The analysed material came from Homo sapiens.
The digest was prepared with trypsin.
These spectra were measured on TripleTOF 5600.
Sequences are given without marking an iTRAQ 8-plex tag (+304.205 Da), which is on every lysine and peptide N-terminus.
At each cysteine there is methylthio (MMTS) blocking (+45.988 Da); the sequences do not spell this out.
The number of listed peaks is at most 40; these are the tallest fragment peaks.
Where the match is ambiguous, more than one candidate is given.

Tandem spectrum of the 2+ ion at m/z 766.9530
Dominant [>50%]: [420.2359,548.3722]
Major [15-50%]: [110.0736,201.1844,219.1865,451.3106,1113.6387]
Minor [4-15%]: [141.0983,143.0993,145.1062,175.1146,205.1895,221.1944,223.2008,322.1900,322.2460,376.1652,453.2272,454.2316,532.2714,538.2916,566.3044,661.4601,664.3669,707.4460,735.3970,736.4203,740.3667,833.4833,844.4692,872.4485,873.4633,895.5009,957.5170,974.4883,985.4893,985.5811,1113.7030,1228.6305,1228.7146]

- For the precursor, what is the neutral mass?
  Neutral mass: 1531.891 Da; formula: (m/z − 1.00728) × 2.

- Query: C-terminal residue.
  K = lysine.

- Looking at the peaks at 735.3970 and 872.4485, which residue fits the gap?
  Spacing 137.0515 -> histidine (H), residue mass 137.0589.

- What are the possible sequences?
  DPFAHLPK (confidence 0.99)

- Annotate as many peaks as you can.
    420.24 b1
  548.37 y2
  451.31 y1
  110.07 immonium H
  872.45 b5
  664.37 b3
  735.40 b4
  661.46 y3
  566.30 PFAHL internal
  453.23 PFAH internal

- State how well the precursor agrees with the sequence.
  Calculated m/z: 766.9559; error: -3.8 ppm.